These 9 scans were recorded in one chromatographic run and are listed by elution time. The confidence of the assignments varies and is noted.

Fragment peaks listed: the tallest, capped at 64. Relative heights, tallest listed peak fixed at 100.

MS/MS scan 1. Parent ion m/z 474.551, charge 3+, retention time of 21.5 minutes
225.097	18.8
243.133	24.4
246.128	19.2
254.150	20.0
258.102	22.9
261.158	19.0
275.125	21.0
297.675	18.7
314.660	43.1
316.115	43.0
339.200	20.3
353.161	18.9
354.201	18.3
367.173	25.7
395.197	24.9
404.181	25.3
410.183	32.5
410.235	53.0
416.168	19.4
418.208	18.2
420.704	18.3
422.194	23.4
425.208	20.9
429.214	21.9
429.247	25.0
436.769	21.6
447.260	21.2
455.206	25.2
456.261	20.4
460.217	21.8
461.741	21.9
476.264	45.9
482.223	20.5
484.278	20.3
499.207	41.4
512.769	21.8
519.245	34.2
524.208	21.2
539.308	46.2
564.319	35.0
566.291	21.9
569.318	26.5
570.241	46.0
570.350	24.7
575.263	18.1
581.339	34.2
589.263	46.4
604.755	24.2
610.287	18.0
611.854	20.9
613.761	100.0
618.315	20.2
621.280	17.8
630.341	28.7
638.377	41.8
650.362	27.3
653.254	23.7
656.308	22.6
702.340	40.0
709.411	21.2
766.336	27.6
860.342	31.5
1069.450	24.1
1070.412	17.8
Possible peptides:
1. HHFPHIESM(ox)DR [0.90]
Chemical formula: C61H88N20O18S | Theoretical neutral mass: 1420.6306 Da | Intensity explained: 15% | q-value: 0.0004 | Observed mass: 1420.631 Da
Marked peaks:
225.097	18.8 = n/a
243.133	24.4 = n/a
246.128	19.2 = n/a
254.150	20.0 = n/a
258.102	22.9 = n/a
261.158	19.0 = n/a
275.125	21.0 = b2
297.675	18.7 = n/a
314.660	43.1 = n/a
316.115	43.0 = n/a
339.200	20.3 = n/a
353.161	18.9 = n/a
354.201	18.3 = n/a
367.173	25.7 = n/a
395.197	24.9 = n/a
404.181	25.3 = b3-H2O
410.183	32.5 = n/a
410.235	53.0 = n/a
416.168	19.4 = n/a
418.208	18.2 = n/a
420.704	18.3 = n/a
422.194	23.4 = b3
425.208	20.9 = n/a
429.214	21.9 = n/a
429.247	25.0 = n/a
436.769	21.6 = n/a
447.260	21.2 = n/a
455.206	25.2 = n/a
456.261	20.4 = n/a
460.217	21.8 = y4-CH4SO
461.741	21.9 = n/a
476.264	45.9 = n/a
482.223	20.5 = n/a
484.278	20.3 = n/a
499.207	41.4 = n/a
512.769	21.8 = n/a
519.245	34.2 = b4
524.208	21.2 = y4
539.308	46.2 = n/a
564.319	35.0 = n/a
566.291	21.9 = n/a
569.318	26.5 = n/a
570.241	46.0 = n/a
570.350	24.7 = n/a
575.263	18.1 = n/a
581.339	34.2 = n/a
589.263	46.4 = n/a
604.755	24.2 = n/a
610.287	18.0 = n/a
611.854	20.9 = n/a
613.761	100.0 = n/a
618.315	20.2 = n/a
621.280	17.8 = n/a
630.341	28.7 = n/a
638.377	41.8 = n/a
650.362	27.3 = n/a
653.254	23.7 = y5
656.308	22.6 = b5
702.340	40.0 = y6-CH4SO
709.411	21.2 = n/a
766.336	27.6 = y6
860.342	31.5 = n/a
1069.450	24.1 = n/a
1070.412	17.8 = n/a

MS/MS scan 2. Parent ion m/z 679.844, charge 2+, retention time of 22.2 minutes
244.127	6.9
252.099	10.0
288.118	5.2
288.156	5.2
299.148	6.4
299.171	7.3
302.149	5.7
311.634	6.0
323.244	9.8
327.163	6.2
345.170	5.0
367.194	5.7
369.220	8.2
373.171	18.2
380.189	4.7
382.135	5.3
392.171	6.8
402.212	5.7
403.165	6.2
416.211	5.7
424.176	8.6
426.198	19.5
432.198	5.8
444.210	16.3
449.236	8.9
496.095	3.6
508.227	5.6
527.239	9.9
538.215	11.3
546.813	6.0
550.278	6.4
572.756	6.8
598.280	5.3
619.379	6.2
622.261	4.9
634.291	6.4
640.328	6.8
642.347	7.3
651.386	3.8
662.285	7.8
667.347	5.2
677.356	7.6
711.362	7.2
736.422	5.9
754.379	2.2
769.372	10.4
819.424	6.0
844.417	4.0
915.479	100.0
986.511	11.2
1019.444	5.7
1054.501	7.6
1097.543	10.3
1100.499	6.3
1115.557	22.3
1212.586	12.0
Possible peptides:
1. SGVEAPGEDKIEK [0.90]
Chemical formula: C57H95N15O23 | Theoretical neutral mass: 1357.6725 Da | Intensity explained: 47% | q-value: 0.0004 | Observed mass: 1357.673 Da
Marked peaks:
244.127	6.9 = b3
252.099	10.0 = n/a
288.118	5.2 = n/a
288.156	5.2 = n/a
299.148	6.4 = n/a
299.171	7.3 = n/a
302.149	5.7 = n/a
311.634	6.0 = n/a
323.244	9.8 = n/a
327.163	6.2 = n/a
345.170	5.0 = n/a
367.194	5.7 = n/a
369.220	8.2 = n/a
373.171	18.2 = b4
380.189	4.7 = n/a
382.135	5.3 = n/a
392.171	6.8 = n/a
402.212	5.7 = n/a
403.165	6.2 = n/a
416.211	5.7 = a5
424.176	8.6 = n/a
426.198	19.5 = b5-H2O
432.198	5.8 = n/a
444.210	16.3 = b5
449.236	8.9 = y8-H2O++
496.095	3.6 = n/a
508.227	5.6 = n/a
527.239	9.9 = n/a
538.215	11.3 = n/a
546.813	6.0 = n/a
550.278	6.4 = n/a
572.756	6.8 = n/a
598.280	5.3 = b7
619.379	6.2 = n/a
622.261	4.9 = n/a
634.291	6.4 = n/a
640.328	6.8 = int. PGEDKI
642.347	7.3 = n/a
651.386	3.8 = n/a
662.285	7.8 = n/a
667.347	5.2 = n/a
677.356	7.6 = n/a
711.362	7.2 = n/a
736.422	5.9 = n/a
754.379	2.2 = n/a
769.372	10.4 = n/a
819.424	6.0 = n/a
844.417	4.0 = n/a
915.479	100.0 = y8
986.511	11.2 = y9
1019.444	5.7 = n/a
1054.501	7.6 = n/a
1097.543	10.3 = y10-H2O
1100.499	6.3 = n/a
1115.557	22.3 = y10
1212.586	12.0 = b12

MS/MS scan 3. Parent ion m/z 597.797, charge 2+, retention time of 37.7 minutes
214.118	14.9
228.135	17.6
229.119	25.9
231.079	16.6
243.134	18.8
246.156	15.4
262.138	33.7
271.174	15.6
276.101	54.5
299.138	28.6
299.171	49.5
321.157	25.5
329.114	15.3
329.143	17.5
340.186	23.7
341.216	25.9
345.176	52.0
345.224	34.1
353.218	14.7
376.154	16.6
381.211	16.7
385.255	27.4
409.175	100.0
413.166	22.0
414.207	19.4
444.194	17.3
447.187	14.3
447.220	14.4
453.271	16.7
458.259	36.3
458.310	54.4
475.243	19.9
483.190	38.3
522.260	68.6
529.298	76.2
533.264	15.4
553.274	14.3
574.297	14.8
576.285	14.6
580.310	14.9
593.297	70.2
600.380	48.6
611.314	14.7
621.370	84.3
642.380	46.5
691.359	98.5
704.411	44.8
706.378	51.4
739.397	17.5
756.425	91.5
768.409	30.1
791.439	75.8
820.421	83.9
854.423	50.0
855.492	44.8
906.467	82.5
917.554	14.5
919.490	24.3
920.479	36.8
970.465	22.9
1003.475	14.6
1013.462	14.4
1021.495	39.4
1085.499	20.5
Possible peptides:
1. SGMVNLALM(ox)DK [0.99]
Chemical formula: C49H87N13O17S2 | Theoretical neutral mass: 1193.5784 Da | Intensity explained: 42% | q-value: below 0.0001 | Observed mass: 1193.579 Da
Marked peaks:
214.118	14.9 = n/a
228.135	17.6 = n/a
229.119	25.9 = n/a
231.079	16.6 = n/a
243.134	18.8 = n/a
246.156	15.4 = n/a
262.138	33.7 = y2
271.174	15.6 = n/a
276.101	54.5 = b3
299.138	28.6 = n/a
299.171	49.5 = int. NLA
321.157	25.5 = n/a
329.114	15.3 = n/a
329.143	17.5 = n/a
340.186	23.7 = n/a
341.216	25.9 = n/a
345.176	52.0 = y6-NH3++
345.224	34.1 = n/a
353.218	14.7 = n/a
376.154	16.6 = int. LM(ox)D
381.211	16.7 = n/a
385.255	27.4 = n/a
409.175	100.0 = y3
413.166	22.0 = n/a
414.207	19.4 = n/a
444.194	17.3 = n/a
447.187	14.3 = int. ALM(ox)D
447.220	14.4 = n/a
453.271	16.7 = n/a
458.259	36.3 = y4-CH4SO
458.310	54.4 = n/a
475.243	19.9 = n/a
483.190	38.3 = n/a
522.260	68.6 = y4
529.298	76.2 = y5-CH4SO
533.264	15.4 = n/a
553.274	14.3 = n/a
574.297	14.8 = n/a
576.285	14.6 = n/a
580.310	14.9 = n/a
593.297	70.2 = y5
600.380	48.6 = n/a
611.314	14.7 = n/a
621.370	84.3 = n/a
642.380	46.5 = y6-CH4SO
691.359	98.5 = n/a
704.411	44.8 = n/a
706.378	51.4 = y6
739.397	17.5 = n/a
756.425	91.5 = y7-CH4SO
768.409	30.1 = b8-H2O
791.439	75.8 = n/a
820.421	83.9 = y7
854.423	50.0 = n/a
855.492	44.8 = y8-CH4SO
906.467	82.5 = n/a
917.554	14.5 = n/a
919.490	24.3 = y8
920.479	36.8 = n/a
970.465	22.9 = n/a
1003.475	14.6 = n/a
1013.462	14.4 = n/a
1021.495	39.4 = n/a
1085.499	20.5 = n/a

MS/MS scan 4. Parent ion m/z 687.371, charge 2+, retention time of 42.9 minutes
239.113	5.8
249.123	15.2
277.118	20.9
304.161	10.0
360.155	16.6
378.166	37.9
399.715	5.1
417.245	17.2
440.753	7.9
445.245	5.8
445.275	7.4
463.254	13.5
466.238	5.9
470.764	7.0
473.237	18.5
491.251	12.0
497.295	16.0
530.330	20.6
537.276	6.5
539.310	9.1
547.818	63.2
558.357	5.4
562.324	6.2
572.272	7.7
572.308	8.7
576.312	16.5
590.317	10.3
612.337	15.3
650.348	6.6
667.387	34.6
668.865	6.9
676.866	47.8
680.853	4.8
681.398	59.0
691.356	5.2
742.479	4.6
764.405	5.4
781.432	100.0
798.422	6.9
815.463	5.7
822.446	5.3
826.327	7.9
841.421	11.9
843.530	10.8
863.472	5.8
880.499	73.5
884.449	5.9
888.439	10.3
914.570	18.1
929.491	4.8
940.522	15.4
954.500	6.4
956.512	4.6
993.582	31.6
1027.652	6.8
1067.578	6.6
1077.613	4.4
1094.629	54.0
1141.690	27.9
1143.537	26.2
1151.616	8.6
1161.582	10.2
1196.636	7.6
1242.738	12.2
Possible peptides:
1. IVMTQSLDLPEK [0.90]
Chemical formula: C60H104N14O20S | Theoretical neutral mass: 1372.7272 Da | Intensity explained: 3% | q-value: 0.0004 | Observed mass: 1372.727 Da
Marked peaks:
239.113	5.8 = n/a
249.123	15.2 = n/a
277.118	20.9 = n/a
304.161	10.0 = n/a
360.155	16.6 = n/a
378.166	37.9 = n/a
399.715	5.1 = n/a
417.245	17.2 = n/a
440.753	7.9 = n/a
445.245	5.8 = b4
445.275	7.4 = n/a
463.254	13.5 = n/a
466.238	5.9 = n/a
470.764	7.0 = n/a
473.237	18.5 = n/a
491.251	12.0 = n/a
497.295	16.0 = n/a
530.330	20.6 = n/a
537.276	6.5 = n/a
539.310	9.1 = n/a
547.818	63.2 = n/a
558.357	5.4 = n/a
562.324	6.2 = n/a
572.272	7.7 = n/a
572.308	8.7 = n/a
576.312	16.5 = n/a
590.317	10.3 = n/a
612.337	15.3 = n/a
650.348	6.6 = n/a
667.387	34.6 = n/a
668.865	6.9 = n/a
676.866	47.8 = n/a
680.853	4.8 = n/a
681.398	59.0 = n/a
691.356	5.2 = n/a
742.479	4.6 = n/a
764.405	5.4 = n/a
781.432	100.0 = n/a
798.422	6.9 = n/a
815.463	5.7 = n/a
822.446	5.3 = n/a
826.327	7.9 = n/a
841.421	11.9 = n/a
843.530	10.8 = n/a
863.472	5.8 = n/a
880.499	73.5 = n/a
884.449	5.9 = n/a
888.439	10.3 = b8
914.570	18.1 = n/a
929.491	4.8 = y8
940.522	15.4 = n/a
954.500	6.4 = n/a
956.512	4.6 = n/a
993.582	31.6 = n/a
1027.652	6.8 = n/a
1067.578	6.6 = n/a
1077.613	4.4 = n/a
1094.629	54.0 = n/a
1141.690	27.9 = n/a
1143.537	26.2 = n/a
1151.616	8.6 = n/a
1161.582	10.2 = y10
1196.636	7.6 = n/a
1242.738	12.2 = n/a
Likely co-fragmented peptide: FETLVNHLIER [z=2] - b2 277.118, y2 304.161, b3 378.166, y3 417.245, b4 491.251, y4 530.330, b5 590.317, y5 667.387, y6 781.432, b7 841.421, y7 880.499, b8 954.500, y8 993.582, y9 1094.629, b10 1196.636

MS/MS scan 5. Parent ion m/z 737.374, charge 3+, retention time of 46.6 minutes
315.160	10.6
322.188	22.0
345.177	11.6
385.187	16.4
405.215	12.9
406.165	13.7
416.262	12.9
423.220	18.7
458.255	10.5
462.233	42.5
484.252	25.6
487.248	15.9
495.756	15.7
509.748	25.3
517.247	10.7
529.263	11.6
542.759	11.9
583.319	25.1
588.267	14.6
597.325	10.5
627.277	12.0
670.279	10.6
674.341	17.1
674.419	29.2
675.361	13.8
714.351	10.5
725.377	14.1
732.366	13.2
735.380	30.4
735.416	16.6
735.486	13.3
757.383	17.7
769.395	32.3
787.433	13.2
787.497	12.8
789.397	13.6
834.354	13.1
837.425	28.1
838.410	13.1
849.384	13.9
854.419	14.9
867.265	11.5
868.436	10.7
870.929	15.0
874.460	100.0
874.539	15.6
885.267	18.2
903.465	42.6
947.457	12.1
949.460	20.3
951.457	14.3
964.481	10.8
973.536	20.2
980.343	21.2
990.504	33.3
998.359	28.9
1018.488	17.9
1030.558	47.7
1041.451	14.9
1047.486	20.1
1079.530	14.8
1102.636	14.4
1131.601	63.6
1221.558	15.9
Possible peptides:
1. KREDVENFINQGVYEIEK [0.90]
Chemical formula: C97H152N26O33 | Theoretical neutral mass: 2209.1015 Da | Intensity explained: 15% | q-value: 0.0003 | Observed mass: 2209.100 Da
Marked peaks:
315.160	10.6 = n/a
322.188	22.0 = n/a
345.177	11.6 = n/a
385.187	16.4 = n/a
405.215	12.9 = n/a
406.165	13.7 = n/a
416.262	12.9 = n/a
423.220	18.7 = n/a
458.255	10.5 = n/a
462.233	42.5 = n/a
484.252	25.6 = n/a
487.248	15.9 = n/a
495.756	15.7 = n/a
509.748	25.3 = b8++
517.247	10.7 = n/a
529.263	11.6 = b4
542.759	11.9 = n/a
583.319	25.1 = n/a
588.267	14.6 = n/a
597.325	10.5 = n/a
627.277	12.0 = n/a
670.279	10.6 = n/a
674.341	17.1 = n/a
674.419	29.2 = n/a
675.361	13.8 = n/a
714.351	10.5 = n/a
725.377	14.1 = n/a
732.366	13.2 = n/a
735.380	30.4 = n/a
735.416	16.6 = n/a
735.486	13.3 = n/a
757.383	17.7 = b6
769.395	32.3 = n/a
787.433	13.2 = n/a
787.497	12.8 = n/a
789.397	13.6 = n/a
834.354	13.1 = n/a
837.425	28.1 = y7
838.410	13.1 = b14-NH3++
849.384	13.9 = n/a
854.419	14.9 = n/a
867.265	11.5 = n/a
868.436	10.7 = n/a
870.929	15.0 = n/a
874.460	100.0 = n/a
874.539	15.6 = n/a
885.267	18.2 = n/a
903.465	42.6 = n/a
947.457	12.1 = n/a
949.460	20.3 = n/a
951.457	14.3 = n/a
964.481	10.8 = n/a
973.536	20.2 = n/a
980.343	21.2 = n/a
990.504	33.3 = n/a
998.359	28.9 = n/a
1018.488	17.9 = b8
1030.558	47.7 = n/a
1041.451	14.9 = n/a
1047.486	20.1 = n/a
1079.530	14.8 = y9
1102.636	14.4 = n/a
1131.601	63.6 = b9
1221.558	15.9 = n/a

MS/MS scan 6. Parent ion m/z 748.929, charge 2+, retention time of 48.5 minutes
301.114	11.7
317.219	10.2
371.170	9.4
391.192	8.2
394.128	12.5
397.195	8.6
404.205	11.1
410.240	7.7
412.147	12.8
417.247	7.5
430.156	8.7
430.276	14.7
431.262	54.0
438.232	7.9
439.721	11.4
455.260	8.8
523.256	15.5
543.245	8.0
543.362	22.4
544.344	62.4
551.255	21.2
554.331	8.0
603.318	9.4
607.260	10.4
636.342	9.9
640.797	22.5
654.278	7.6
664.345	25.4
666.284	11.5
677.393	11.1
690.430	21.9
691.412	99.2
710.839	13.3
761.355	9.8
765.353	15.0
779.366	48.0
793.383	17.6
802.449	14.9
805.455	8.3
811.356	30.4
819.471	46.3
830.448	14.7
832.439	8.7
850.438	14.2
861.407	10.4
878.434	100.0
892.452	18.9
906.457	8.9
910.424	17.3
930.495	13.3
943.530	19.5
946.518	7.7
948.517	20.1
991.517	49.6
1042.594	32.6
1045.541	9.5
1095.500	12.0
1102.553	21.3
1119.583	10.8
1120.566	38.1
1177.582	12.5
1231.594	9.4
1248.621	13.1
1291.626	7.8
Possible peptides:
1. GANLVVINLGSANVR [0.90]
Chemical formula: C64H113N21O20 | Theoretical neutral mass: 1495.8471 Da | Intensity explained: 8% | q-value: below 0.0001 | Observed mass: 1495.843 Da
Marked peaks:
301.114	11.7 = n/a
317.219	10.2 = n/a
371.170	9.4 = n/a
391.192	8.2 = n/a
394.128	12.5 = n/a
397.195	8.6 = n/a
404.205	11.1 = n/a
410.240	7.7 = n/a
412.147	12.8 = n/a
417.247	7.5 = n/a
430.156	8.7 = n/a
430.276	14.7 = n/a
431.262	54.0 = n/a
438.232	7.9 = b5-NH3
439.721	11.4 = n/a
455.260	8.8 = b5
523.256	15.5 = n/a
543.245	8.0 = n/a
543.362	22.4 = n/a
544.344	62.4 = n/a
551.255	21.2 = n/a
554.331	8.0 = b6
603.318	9.4 = y6
607.260	10.4 = n/a
636.342	9.9 = n/a
640.797	22.5 = n/a
654.278	7.6 = n/a
664.345	25.4 = n/a
666.284	11.5 = n/a
677.393	11.1 = n/a
690.430	21.9 = n/a
691.412	99.2 = n/a
710.839	13.3 = n/a
761.355	9.8 = n/a
765.353	15.0 = n/a
779.366	48.0 = n/a
793.383	17.6 = n/a
802.449	14.9 = n/a
805.455	8.3 = n/a
811.356	30.4 = n/a
819.471	46.3 = n/a
830.448	14.7 = y8
832.439	8.7 = n/a
850.438	14.2 = n/a
861.407	10.4 = n/a
878.434	100.0 = n/a
892.452	18.9 = n/a
906.457	8.9 = n/a
910.424	17.3 = n/a
930.495	13.3 = n/a
943.530	19.5 = y9
946.518	7.7 = n/a
948.517	20.1 = n/a
991.517	49.6 = n/a
1042.594	32.6 = y10
1045.541	9.5 = n/a
1095.500	12.0 = n/a
1102.553	21.3 = n/a
1119.583	10.8 = n/a
1120.566	38.1 = n/a
1177.582	12.5 = n/a
1231.594	9.4 = n/a
1248.621	13.1 = n/a
1291.626	7.8 = n/a

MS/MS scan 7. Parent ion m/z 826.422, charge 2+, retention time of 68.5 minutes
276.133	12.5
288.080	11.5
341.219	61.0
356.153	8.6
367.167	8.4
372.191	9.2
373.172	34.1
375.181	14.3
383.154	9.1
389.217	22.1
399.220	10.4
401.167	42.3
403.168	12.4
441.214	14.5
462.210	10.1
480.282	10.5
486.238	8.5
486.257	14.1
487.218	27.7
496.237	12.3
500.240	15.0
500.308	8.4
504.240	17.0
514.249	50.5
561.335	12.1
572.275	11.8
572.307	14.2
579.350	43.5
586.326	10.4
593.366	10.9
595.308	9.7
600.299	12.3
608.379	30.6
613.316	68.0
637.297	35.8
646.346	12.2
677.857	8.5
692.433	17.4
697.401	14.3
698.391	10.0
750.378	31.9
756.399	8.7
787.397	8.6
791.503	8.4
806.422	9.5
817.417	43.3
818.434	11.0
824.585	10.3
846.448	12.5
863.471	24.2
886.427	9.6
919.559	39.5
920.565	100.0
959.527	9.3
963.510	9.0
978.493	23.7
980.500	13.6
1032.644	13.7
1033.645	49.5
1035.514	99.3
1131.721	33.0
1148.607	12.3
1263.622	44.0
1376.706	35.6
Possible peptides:
1. QFIDIGDILGASGSMK [0.99]
Chemical formula: C72H118N18O24S | Theoretical neutral mass: 1650.8287 Da | Intensity explained: 36% | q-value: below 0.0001 | Observed mass: 1650.829 Da
Marked peaks:
276.133	12.5 = b2
288.080	11.5 = n/a
341.219	61.0 = n/a
356.153	8.6 = n/a
367.167	8.4 = n/a
372.191	9.2 = b3-NH3
373.172	34.1 = n/a
375.181	14.3 = n/a
383.154	9.1 = n/a
389.217	22.1 = b3
399.220	10.4 = int. IDIG
401.167	42.3 = int. DIGD
403.168	12.4 = n/a
441.214	14.5 = n/a
462.210	10.1 = n/a
480.282	10.5 = n/a
486.238	8.5 = b4-H2O
486.257	14.1 = n/a
487.218	27.7 = b4-NH3
496.237	12.3 = n/a
500.240	15.0 = n/a
500.308	8.4 = n/a
504.240	17.0 = b4
514.249	50.5 = n/a
561.335	12.1 = n/a
572.275	11.8 = n/a
572.307	14.2 = n/a
579.350	43.5 = n/a
586.326	10.4 = n/a
593.366	10.9 = n/a
595.308	9.7 = n/a
600.299	12.3 = b5-NH3
608.379	30.6 = n/a
613.316	68.0 = n/a
637.297	35.8 = y7
646.346	12.2 = n/a
677.857	8.5 = n/a
692.433	17.4 = n/a
697.401	14.3 = n/a
698.391	10.0 = n/a
750.378	31.9 = y8
756.399	8.7 = n/a
787.397	8.6 = n/a
791.503	8.4 = n/a
806.422	9.5 = n/a
817.417	43.3 = prec-H2O++
818.434	11.0 = n/a
824.585	10.3 = n/a
846.448	12.5 = n/a
863.471	24.2 = y9
886.427	9.6 = n/a
919.559	39.5 = n/a
920.565	100.0 = n/a
959.527	9.3 = n/a
963.510	9.0 = n/a
978.493	23.7 = y10
980.500	13.6 = n/a
1032.644	13.7 = n/a
1033.645	49.5 = n/a
1035.514	99.3 = y11
1131.721	33.0 = n/a
1148.607	12.3 = y12
1263.622	44.0 = y13
1376.706	35.6 = y14

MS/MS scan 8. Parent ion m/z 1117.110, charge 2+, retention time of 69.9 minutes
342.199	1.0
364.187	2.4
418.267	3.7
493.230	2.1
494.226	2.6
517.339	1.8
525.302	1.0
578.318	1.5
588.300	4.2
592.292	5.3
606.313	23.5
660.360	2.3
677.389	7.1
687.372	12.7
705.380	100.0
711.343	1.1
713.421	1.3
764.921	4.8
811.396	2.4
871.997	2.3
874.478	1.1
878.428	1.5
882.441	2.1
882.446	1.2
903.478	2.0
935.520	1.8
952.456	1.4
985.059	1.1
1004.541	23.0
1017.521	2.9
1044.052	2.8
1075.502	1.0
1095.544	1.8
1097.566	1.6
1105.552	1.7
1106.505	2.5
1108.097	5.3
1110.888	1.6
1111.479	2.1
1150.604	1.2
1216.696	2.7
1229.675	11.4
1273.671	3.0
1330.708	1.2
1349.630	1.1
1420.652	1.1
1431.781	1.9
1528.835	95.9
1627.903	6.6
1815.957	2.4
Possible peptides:
1. TYVELVPTNVLPENFVSAIK [0.99]
Chemical formula: C104H165N23O31 | Theoretical neutral mass: 2232.2042 Da | Intensity explained: 87% | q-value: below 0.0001 | Observed mass: 2232.205 Da
Marked peaks:
342.199	1.0 = int. VEL
364.187	2.4 = b3
418.267	3.7 = y4
493.230	2.1 = b4
494.226	2.6 = n/a
517.339	1.8 = y5
525.302	1.0 = int. PTNVL
578.318	1.5 = a5
588.300	4.2 = b5-H2O
592.292	5.3 = n/a
606.313	23.5 = b5
660.360	2.3 = n/a
677.389	7.1 = a6
687.372	12.7 = b6-H2O
705.380	100.0 = b6
711.343	1.1 = n/a
713.421	1.3 = n/a
764.921	4.8 = y14++
811.396	2.4 = n/a
871.997	2.3 = n/a
874.478	1.1 = n/a
878.428	1.5 = n/a
882.441	2.1 = n/a
882.446	1.2 = n/a
903.478	2.0 = b8
935.520	1.8 = y17++
952.456	1.4 = n/a
985.059	1.1 = y18++
1004.541	23.0 = y9
1017.521	2.9 = b9
1044.052	2.8 = n/a
1075.502	1.0 = n/a
1095.544	1.8 = n/a
1097.566	1.6 = n/a
1105.552	1.7 = n/a
1106.505	2.5 = n/a
1108.097	5.3 = prec-H2O++
1110.888	1.6 = n/a
1111.479	2.1 = n/a
1150.604	1.2 = n/a
1216.696	2.7 = y11
1229.675	11.4 = b11
1273.671	3.0 = n/a
1330.708	1.2 = n/a
1349.630	1.1 = n/a
1420.652	1.1 = n/a
1431.781	1.9 = y13
1528.835	95.9 = y14
1627.903	6.6 = y15
1815.957	2.4 = b16

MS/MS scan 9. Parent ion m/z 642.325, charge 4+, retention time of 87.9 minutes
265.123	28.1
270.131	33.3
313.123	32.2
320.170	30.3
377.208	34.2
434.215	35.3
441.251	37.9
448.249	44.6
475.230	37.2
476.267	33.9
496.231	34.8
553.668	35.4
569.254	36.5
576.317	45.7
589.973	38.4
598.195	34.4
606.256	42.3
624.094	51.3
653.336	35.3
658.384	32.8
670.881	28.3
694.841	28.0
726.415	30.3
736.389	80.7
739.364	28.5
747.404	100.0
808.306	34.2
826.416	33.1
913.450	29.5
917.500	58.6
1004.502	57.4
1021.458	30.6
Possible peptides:
1. EPATLLEYSMNAVTEGIDAIATTR [0.60]
Observed mass: 2565.271 Da
Marked peaks:
265.123	28.1 = n/a
270.131	33.3 = n/a
313.123	32.2 = n/a
320.170	30.3 = n/a
377.208	34.2 = y3
434.215	35.3 = n/a
441.251	37.9 = n/a
448.249	44.6 = y4
475.230	37.2 = n/a
476.267	33.9 = n/a
496.231	34.8 = n/a
553.668	35.4 = n/a
569.254	36.5 = n/a
576.317	45.7 = n/a
589.973	38.4 = n/a
598.195	34.4 = n/a
606.256	42.3 = n/a
624.094	51.3 = n/a
653.336	35.3 = n/a
658.384	32.8 = n/a
670.881	28.3 = n/a
694.841	28.0 = n/a
726.415	30.3 = n/a
736.389	80.7 = b7-H2O
739.364	28.5 = n/a
747.404	100.0 = y7
808.306	34.2 = n/a
826.416	33.1 = n/a
913.450	29.5 = n/a
917.500	58.6 = y9
1004.502	57.4 = b9
1021.458	30.6 = n/a

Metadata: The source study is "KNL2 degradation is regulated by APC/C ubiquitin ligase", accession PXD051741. Sample species: Arabidopsis thaliana. Conditions of this sample: extract: IgG bead affinity purification, in-gel tryptic digest. enzyme=trypsin. The peptides were measured on maXis.